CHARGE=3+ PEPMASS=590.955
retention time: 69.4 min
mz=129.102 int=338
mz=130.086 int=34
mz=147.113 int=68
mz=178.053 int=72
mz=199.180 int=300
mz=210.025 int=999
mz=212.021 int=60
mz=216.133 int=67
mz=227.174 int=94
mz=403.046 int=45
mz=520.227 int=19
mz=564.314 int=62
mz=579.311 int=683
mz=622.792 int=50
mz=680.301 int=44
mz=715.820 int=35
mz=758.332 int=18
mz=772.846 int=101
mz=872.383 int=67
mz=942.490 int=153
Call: ILNADGTTLNTHQGC[Carbamidomethyl]R (prob. 90%)
Modified residues: carbamidomethylation on C15; Monoisotopic mass: 1769.8479 Da; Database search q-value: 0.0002; Protein match: Regulatory protease (pmbA, Q88PA8)
Identified fragments: 199.180 [a2+], 227.174 [b2+], 520.227 [y4+], 622.792 [y11++], 680.301 [y12++], 715.820 [y13++], 758.332 [y6+], 772.846 [y14++], 872.383 [y7+]

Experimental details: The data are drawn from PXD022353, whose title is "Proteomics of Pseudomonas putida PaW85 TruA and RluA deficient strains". The biological material was derived from Pseudomonas putida KT2440. Digestion of the proteins employed trypsin. Spectrometer: LTQ Orbitrap XL.